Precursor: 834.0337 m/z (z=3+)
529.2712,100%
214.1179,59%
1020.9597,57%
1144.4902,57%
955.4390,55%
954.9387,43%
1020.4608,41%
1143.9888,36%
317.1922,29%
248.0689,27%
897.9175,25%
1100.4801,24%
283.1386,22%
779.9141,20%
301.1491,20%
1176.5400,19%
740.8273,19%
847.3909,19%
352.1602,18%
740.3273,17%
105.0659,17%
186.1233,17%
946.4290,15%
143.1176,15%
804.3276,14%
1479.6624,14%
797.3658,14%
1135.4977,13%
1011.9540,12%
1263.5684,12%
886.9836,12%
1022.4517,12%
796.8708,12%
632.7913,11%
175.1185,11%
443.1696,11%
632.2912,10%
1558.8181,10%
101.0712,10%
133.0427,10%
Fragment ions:
* 133.0427 = immonium C(cam)
* 175.1185 = y1
* 186.1233 = a2
* 214.1179 = b2
* 248.0689 = SC(cam) internal
* 283.1386 = b3-H2O
* 301.1491 = b3
* 317.1922 = y3
* 443.1696 = b4-H2O
* 529.2712 = y5
* 632.2912 = y11(2+)
* 632.7913 = y11(2+) M+1
* 740.3273 = y13(2+)
* 740.8273 = y13(2+) M+1
* 796.8708 = y14(2+)
* 797.3658 = y14(2+) M+1
* 804.3276 = y7
* 847.3909 = y15(2+)
* 897.9175 = y16(2+)
* 946.4290 = y17-NH3(2+)
* 954.9387 = y17(2+)
* 955.4390 = y17(2+) M+1
* 1011.9540 = y18-NH3(2+)
* 1020.4608 = y18(2+)
* 1020.9597 = y18(2+) M+1
* 1100.4801 = y19(2+)
* 1143.9888 = y20(2+)
* 1144.4902 = y20(2+) M+1
* 1176.5400 = y10
* 1263.5684 = y11
Matches:
#1 (carb)-GISC(cam)MNTTLSESPFKC(cam)DPDAAR, probability 99%
PTMs: carbamylation on the N-terminus, carbamidomethylation on C4 and carbamidomethylation on C16 | Molecular formula: C101H162N30O38S3 | Monoisotopic mass: 2499.0828 Da | Precursor mass error: -1.4 ppm | Backbone bonds with an ion: 14 of 21 | Protein match: Inorganic pyrophosphatase (PPA1, Q15181) | Species: Homo sapiens

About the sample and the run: The sample was sourced from Homo sapiens. Experimental condition: extract: whole proteome; method: triplex SILAC (light/medium/heavy), basic reversed-phase fractionation, Q Exactive; silac mix: light lenalidomide 1 uM, medium lenalidomide 10 uM, heavy DMSO; fraction: 06. Digestion of the proteins employed trypsin. Fragmentation was carried out by HCD.